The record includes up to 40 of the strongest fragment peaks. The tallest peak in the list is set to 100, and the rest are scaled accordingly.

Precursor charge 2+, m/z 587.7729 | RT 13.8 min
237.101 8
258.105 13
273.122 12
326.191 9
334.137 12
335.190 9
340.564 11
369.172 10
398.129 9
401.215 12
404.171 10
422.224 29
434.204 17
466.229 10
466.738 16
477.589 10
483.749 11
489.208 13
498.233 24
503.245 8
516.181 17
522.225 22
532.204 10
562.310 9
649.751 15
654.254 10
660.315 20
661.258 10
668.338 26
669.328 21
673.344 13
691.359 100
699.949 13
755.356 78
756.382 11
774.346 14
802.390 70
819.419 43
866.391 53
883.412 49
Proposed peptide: SGFQSM[Oxidation]VSTSK 0.99
Modifications: oxidation on M6 | Formula: C48H79N13O19S | Theoretical neutral mass: 1173.5336 Da | Explained intensity: 49% | Backbone bonds with an ion: 6 of 10 | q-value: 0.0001
Annotation:
  335.190 y3
  369.172 y7-H2O^2
  422.224 y4
  489.208 b5-H2O
  654.254 b6
  668.338 y6
  691.359 y7-CH4SO
  755.356 y7
  819.419 y8-CH4SO
  866.391 y8-NH3
  883.412 y8

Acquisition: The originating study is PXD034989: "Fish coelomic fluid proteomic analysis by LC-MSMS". Proteins were proteolysed with trypsin. These spectra were measured on timsTOF Pro.